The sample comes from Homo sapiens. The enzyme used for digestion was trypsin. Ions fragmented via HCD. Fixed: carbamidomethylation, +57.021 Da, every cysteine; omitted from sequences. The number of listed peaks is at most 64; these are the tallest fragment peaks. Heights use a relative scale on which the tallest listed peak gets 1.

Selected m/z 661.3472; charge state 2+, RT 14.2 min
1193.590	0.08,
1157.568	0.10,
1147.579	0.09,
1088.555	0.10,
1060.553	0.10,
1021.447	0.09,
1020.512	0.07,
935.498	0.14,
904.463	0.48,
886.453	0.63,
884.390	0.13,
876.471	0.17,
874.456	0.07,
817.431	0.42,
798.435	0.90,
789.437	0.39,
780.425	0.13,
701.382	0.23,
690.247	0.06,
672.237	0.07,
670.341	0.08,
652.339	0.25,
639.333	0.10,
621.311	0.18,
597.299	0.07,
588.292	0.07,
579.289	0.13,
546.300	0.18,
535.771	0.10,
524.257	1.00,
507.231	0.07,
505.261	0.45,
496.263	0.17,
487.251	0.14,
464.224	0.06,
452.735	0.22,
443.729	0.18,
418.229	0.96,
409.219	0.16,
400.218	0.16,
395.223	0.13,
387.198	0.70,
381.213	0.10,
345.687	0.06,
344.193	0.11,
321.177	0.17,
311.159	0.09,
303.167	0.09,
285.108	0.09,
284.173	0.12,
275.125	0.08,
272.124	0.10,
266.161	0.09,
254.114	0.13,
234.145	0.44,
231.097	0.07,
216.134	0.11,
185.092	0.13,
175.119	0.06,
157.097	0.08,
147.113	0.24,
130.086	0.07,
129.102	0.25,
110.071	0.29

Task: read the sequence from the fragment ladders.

Precursor m/z = 661.3472, charge = 2+, neutral mass = 1320.680 Da.

For the y series, read from the C-terminus and start from water plus a proton (19.018):
y1 147.113: +128.095 = K
y2 234.145: +87.032 = S
y3 321.177: +87.032 = S
y4 418.229: +97.052 = P
y5 505.261: +87.032 = S
y7 701.382: +196.121 = possibly P + V (order not shown)
y8 798.435: +97.053 = P
y9 935.498: +137.063 = H
Intact peptide (MH+) less the final y ion: 386.19 = residues left unassigned

Starting from a proton (1.007), the b series reads from the N-terminus:
b2 231.097: +230.090 = possibly E + T, or M + V (order not shown)
b3 387.198: +156.101 = R
b4 524.257: +137.059 = H
b5 621.311: +97.054 = P
b7 817.431: +196.120 = possibly P + V (order not shown)
b8 904.463: +87.032 = S
b10 1088.555: +184.092 = possibly P + S (order not shown)
The last b ion falls 215.12 short of MH+ minus water, which corresponds to possibly K + S (order not shown)

These steps get as far as (230.090 Da)RHP(196.120 Da)SPSSK, leaving the gaps open.

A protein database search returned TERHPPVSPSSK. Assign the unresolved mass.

230.090 Da is TE, whose residues add up to 230.090.
196.120 Da is PV, whose residues add up to 196.121.
Peptide mass: 1320.679 Da (calculated).

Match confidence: very high
Interpreted peaks: y1 = 147.113 | y2 = 234.145 | y3 = 321.177 | y4 = 418.229 | y5 = 505.261 | y7 = 701.382 | y8 = 798.435 | y9 = 935.498 | y10^2 = 546.300 | b2 = 231.097 | b3 = 387.198 | b4 = 524.257 | b5 = 621.311 | b7 = 817.431 | b7^2 = 409.219 | b8 = 904.463 | b8^2 = 452.735 | b10 = 1088.555 | b11^2 = 588.292 | y1-18 = 129.102 | y1-17 = 130.086 | y2-18 = 216.134 | y3-18 = 303.167 | y4-18 = 400.218 | y5-18 = 487.251 | y8-18 = 780.425 | b4-17 = 507.231 | b8-18 = 886.453 | b8-18^2 = 443.729 | b10-18^2 = 535.771 | b11-18 = 1157.568 | b11-18^2 = 579.289 | a4 = 496.263 | a7 = 789.437 | a8 = 876.471 | a10 = 1060.553 | parent-18^2 = 652.339 | internal SP-28 = 157.097 | internal SP = 185.092 | internal SPS-18 = 254.114 | internal SPS = 272.124 | internal PPVS = 381.213 | Imm-H = 110.071